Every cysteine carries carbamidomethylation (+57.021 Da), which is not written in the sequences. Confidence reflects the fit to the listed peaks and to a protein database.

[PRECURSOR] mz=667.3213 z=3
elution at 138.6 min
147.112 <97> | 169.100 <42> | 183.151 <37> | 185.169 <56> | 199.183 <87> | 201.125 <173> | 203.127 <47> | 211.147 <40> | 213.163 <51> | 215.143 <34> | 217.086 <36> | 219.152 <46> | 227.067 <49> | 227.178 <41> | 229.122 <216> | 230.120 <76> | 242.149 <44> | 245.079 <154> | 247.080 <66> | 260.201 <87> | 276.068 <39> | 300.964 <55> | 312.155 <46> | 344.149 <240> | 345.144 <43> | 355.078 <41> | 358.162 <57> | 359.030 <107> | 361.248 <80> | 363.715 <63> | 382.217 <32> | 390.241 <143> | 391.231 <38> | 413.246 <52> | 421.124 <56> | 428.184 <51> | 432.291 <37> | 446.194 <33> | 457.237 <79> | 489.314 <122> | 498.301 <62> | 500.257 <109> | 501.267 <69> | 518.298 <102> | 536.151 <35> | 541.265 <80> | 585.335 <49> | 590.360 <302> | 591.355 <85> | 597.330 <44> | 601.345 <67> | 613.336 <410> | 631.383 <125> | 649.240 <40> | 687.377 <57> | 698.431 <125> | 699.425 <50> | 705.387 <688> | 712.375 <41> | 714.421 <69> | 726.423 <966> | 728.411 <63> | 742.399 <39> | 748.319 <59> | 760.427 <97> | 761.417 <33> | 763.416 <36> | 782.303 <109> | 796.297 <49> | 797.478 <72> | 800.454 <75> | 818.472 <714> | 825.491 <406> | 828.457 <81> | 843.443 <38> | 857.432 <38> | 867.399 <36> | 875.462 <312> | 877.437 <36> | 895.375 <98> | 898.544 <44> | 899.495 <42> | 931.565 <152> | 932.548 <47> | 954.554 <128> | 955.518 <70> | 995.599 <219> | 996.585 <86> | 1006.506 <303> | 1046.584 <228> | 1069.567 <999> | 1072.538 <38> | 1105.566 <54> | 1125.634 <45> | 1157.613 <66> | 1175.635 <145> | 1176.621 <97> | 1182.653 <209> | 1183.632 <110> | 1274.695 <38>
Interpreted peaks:
* 147.112 = y1
* 390.241 = y4
* 518.298 = y5
* 631.383 = y6
* 760.427 = y7
* 875.462 = y8
* 1006.506 = y9
* 1105.566 = y10
* 782.303 = b6
* 895.375 = b7
* 501.267 = y5-NH3
* 857.432 = y8-H2O
* 219.152 = a2
Sequence: VFDCMELVMDELQGSVK
Conf.: 0.90
PTMs: only the fixed ones | Elemental formula: C85H138N20O29S3 | Precursor mass error: +16.0 ppm | Intensity explained: 13% | Bonds covered: 9 of 16 | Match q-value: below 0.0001 | Protein: Kinetochore-associated protein DSN1 homolog (DSN1, Q9H410) | Residues: 284-300 | Taxon: Homo sapiens | Measured neutral mass: 1998.942 Da

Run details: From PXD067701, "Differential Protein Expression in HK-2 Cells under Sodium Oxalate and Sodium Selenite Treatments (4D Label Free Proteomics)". Origin (species): Homo sapiens. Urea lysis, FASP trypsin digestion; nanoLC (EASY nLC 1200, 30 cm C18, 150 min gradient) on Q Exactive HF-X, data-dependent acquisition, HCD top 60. Sample conditions: strain: HK-2; material: cells; treatment: sodium oxalate. Digestion of the proteins employed trypsin. Note that fragmentation was by HCD.